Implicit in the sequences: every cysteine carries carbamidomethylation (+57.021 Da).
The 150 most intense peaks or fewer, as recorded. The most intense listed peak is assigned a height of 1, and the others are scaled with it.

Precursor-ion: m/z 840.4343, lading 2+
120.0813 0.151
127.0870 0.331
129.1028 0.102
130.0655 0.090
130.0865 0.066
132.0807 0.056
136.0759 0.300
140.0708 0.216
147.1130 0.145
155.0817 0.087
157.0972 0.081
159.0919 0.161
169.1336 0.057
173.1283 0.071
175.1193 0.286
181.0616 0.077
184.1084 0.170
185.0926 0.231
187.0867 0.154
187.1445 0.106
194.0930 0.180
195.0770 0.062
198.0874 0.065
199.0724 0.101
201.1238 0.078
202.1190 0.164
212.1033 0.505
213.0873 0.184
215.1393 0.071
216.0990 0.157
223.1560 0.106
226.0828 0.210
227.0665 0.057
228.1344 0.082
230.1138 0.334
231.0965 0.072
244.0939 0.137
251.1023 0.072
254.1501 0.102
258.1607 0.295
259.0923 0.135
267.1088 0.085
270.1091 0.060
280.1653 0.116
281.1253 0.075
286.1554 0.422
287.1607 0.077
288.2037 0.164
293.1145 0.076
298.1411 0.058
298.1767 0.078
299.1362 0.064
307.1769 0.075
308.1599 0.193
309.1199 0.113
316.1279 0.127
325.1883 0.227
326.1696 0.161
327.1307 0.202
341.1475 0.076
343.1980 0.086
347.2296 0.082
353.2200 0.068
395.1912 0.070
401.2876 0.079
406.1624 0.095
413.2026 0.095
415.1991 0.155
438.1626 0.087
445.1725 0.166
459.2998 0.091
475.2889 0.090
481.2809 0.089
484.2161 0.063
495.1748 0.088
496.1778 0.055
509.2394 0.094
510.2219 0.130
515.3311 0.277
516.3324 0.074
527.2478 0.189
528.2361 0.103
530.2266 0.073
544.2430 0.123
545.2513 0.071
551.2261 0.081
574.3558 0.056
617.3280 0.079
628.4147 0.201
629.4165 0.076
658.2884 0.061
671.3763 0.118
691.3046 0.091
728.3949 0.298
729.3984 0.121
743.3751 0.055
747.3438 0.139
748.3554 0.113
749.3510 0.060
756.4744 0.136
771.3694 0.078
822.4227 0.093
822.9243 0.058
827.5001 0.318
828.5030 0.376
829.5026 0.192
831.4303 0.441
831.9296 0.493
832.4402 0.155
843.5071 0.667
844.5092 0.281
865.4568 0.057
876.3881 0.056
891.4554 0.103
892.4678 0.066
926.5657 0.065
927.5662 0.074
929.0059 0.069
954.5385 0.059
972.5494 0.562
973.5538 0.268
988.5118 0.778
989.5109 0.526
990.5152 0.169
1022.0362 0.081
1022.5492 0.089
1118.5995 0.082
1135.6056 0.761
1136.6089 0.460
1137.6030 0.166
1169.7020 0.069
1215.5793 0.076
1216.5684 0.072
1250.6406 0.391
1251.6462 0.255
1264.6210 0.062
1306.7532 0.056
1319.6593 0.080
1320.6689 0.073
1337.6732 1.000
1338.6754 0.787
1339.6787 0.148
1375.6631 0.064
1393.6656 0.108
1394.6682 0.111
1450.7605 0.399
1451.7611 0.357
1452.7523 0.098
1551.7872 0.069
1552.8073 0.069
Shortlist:
1) QTISDYESQINLLR (0.99)
PTMs: none
Elemental formula: C72H118N20O26
Theoretical neutral mass: 1678.8526 Da
Precursor error: +0.9 ppm
Matched intensity: 49%
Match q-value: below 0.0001
Precursor neutral mass: 1678.854 Da
Ion assignments: 175.1193 (y1), 288.2037 (y2), 401.2876 (y3), 515.3311 (y4), 628.4147 (y5), 756.4744 (y6), 843.5071 (y7), 972.5494 (y8), 1135.6056 (y9), 1250.6406 (y10), 1337.6732 (y11), 1450.7605 (y12), 230.1138 (b2), 343.1980 (b3), 954.5385 (y8-H2O), 1319.6593 (y11-H2O), 212.1033 (b2-H2O), 213.0873 (b2-NH3), 325.1883 (b3-H2O), 326.1696 (b3-NH3), 413.2026 (b4-NH3), 527.2478 (b5-H2O), 528.2361 (b5-NH3), 202.1190 (a2), 831.4303 (p-H2O^2+), 831.9296 (p-NH3^2+), 173.1283 (internal IS-CO), 187.1445 (internal TI-CO), 198.0874 (internal SQ-H2O), 201.1238 (internal IS), 215.1393 (internal TI), 216.0990 (internal SQ), 228.1344 (internal IN), 293.1145 (internal YE), 495.1748 (internal SDYE), 136.0759 (Imm-Y), 496.1778 (internal SDYE isotope), 516.3324 (y4 isotope), 629.4165 (y5 isotope), 844.5092 (y7 isotope), 973.5538 (y8 isotope), 1136.6089 (y9 isotope), 1137.6030 (y9 2nd isotope), 1251.6462 (y10 isotope), 1320.6689 (y11-H2O isotope), 1338.6754 (y11 isotope), 1339.6787 (y11 2nd isotope), 1451.7611 (y12 isotope), 1452.7523 (y12 2nd isotope)

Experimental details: Protein cleavage by trypsin. How were the ions fragmented? By HCD.